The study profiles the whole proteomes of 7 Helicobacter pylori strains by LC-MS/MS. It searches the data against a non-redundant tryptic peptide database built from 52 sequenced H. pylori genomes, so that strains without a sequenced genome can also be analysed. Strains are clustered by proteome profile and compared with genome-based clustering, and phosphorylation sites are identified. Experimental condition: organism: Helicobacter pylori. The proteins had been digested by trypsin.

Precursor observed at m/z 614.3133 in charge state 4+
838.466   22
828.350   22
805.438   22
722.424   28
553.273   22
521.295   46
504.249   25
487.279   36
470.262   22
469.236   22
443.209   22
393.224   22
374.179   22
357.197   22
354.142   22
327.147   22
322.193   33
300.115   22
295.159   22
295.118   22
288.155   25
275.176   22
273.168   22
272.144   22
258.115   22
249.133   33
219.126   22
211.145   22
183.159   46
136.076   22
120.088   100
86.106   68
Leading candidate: EFPLILSSEHANMFGIFQAFR - 0.90
Modifications: none
Formula: C115H168N28O30S
Calculated monoisotopic mass: 2453.2202 Da
Intensity explained: 33%
Bonds covered: 6 of 20
Peak labels: 249.133 [a2], 288.155 [LSS internal], 322.193 [y2], 354.142 [SEH internal], 374.179 [b3], 393.224 [y3], 469.236 [b4-H2O], 487.279 [b4], 504.249 [y4-NH3], 521.295 [y4], 838.466 [y7]